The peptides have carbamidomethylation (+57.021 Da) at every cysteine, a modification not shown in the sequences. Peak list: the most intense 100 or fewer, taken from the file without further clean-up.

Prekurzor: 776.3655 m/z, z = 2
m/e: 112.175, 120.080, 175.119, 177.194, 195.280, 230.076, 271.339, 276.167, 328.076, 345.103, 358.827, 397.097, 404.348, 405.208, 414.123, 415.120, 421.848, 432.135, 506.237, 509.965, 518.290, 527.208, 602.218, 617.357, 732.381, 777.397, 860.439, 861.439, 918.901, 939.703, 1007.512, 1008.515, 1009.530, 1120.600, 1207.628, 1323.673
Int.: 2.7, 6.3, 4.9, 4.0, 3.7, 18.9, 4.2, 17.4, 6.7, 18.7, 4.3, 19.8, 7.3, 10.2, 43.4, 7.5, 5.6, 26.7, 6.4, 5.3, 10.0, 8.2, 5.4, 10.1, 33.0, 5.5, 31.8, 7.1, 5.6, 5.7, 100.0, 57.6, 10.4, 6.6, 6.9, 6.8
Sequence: DNDSIFQDVIETR 0.99
Chemical formula: C65H102N18O26
Explained intensity: 79%
Protein match: Neural cell adhesion molecule L1-like protein (CHL1, O00533)
Position in protein: 1054-1066
Protein's organism: Homo sapiens
Residues the ladder does not order: D1-N2
Marked peaks: 1007.512 y8, 1008.515 y8 13C, 414.123 b4-H2O, 732.381 y6, 860.439 y7, 432.135 b4, 230.076 b2, 345.103 b3, 276.167 y2, 405.208 y3, 617.357 y5, 518.290 y4, 527.208 b5-H2O, 861.439 y7 13C, 1207.628 y10, 328.076 b3-NH3, 1120.600 y9, 120.080 F immonium, 175.119 y1

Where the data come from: The sample originates from Homo sapiens. The fragmentation method was HCD.